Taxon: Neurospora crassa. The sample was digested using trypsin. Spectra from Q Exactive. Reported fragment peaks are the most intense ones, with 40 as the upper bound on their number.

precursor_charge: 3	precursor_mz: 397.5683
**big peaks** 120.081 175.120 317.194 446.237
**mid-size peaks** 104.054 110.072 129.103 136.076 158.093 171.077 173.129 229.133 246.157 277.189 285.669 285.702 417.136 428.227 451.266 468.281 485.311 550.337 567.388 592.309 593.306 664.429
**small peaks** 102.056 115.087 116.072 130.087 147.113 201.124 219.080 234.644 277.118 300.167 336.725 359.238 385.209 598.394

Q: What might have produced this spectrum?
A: KKLDIFEAAR
Probability correct: 99%

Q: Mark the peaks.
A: 120.081 immonium F | 446.237 y4 | 175.120 y1 | 317.194 y3 | 129.103 b2^2 | 593.306 y5 | 428.227 y4-18 | 246.157 y2 | 158.093 y1-17 | 485.311 b4 | 229.133 y2-17 | 468.281 b4-17 | 234.644 b4-17^2 | 102.056 immonium E | 300.167 y3-17 | 598.394 b5 | 277.118 internal FE

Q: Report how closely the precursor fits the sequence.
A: The calculated m/z is 397.5679, so the error is +1.0 ppm.

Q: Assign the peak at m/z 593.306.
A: Identity of m/z 593.306: y5 - the last 5 residues (FEAAR), charge 1+.